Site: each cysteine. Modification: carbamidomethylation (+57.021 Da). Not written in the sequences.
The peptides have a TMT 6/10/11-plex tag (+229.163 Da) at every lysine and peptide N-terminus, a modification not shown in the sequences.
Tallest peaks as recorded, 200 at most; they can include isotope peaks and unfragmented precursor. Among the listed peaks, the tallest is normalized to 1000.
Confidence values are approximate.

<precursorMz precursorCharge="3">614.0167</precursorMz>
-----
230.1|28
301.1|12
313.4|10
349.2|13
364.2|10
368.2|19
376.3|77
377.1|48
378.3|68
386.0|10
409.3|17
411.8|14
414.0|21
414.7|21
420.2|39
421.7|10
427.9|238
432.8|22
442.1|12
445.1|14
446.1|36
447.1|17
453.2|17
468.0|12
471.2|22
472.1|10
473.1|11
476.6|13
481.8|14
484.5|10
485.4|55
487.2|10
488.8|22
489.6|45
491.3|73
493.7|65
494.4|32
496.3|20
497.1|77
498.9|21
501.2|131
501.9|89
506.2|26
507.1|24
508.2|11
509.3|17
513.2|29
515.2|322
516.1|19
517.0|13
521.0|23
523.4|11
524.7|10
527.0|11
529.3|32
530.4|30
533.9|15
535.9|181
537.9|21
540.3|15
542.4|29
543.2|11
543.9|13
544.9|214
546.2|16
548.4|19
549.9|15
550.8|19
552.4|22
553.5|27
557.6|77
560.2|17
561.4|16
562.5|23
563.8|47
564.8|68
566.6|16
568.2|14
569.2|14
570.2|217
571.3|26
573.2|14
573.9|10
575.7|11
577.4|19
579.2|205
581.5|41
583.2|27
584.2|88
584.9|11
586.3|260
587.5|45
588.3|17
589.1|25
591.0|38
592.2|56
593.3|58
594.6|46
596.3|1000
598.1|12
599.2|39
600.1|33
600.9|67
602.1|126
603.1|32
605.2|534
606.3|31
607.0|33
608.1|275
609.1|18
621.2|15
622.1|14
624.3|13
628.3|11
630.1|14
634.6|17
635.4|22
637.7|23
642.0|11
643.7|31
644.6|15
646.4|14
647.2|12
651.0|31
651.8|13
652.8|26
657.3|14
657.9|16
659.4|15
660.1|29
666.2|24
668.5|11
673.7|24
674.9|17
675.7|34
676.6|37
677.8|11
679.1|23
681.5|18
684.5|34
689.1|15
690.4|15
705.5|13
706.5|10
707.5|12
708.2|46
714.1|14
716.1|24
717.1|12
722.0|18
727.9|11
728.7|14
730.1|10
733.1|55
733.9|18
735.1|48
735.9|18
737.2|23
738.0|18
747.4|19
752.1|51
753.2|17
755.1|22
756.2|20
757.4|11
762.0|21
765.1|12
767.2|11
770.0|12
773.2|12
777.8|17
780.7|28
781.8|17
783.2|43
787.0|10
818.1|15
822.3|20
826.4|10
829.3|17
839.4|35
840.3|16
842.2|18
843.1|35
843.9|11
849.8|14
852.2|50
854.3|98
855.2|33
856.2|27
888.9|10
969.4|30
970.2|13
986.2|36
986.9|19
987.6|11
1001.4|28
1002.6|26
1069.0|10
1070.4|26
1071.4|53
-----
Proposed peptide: VGQQLVFSFNDK
Assignment confidence: high, 99%
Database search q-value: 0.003 | From protein: Vesicle-fusing ATPase (Nsf, P46460) | Position in protein: 132-143 | Species: Mus musculus | Measured neutral mass: 1839.028 Da | Residues whose order the peaks leave open: V1-V6
Marked peaks:
  376.3 y1+
  427.9 b6++
  491.3 y2+
  501.2 b7++
  535.9 b8-H2O++
  544.9 b8++
  605.2 y3+
  606.3 y3+ isotope
  608.1 precursor-H2O+++
  839.4 y5+
  840.3 y5+ isotope
  854.3 b6+
  855.2 b6+ isotope

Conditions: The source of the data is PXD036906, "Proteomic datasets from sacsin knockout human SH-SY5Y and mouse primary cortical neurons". The sample was sourced from Mus musculus. The peptides come from proteins digested with trypsin. Fragmented by CID. Expect fragment mass errors of up to 0.5 m/z.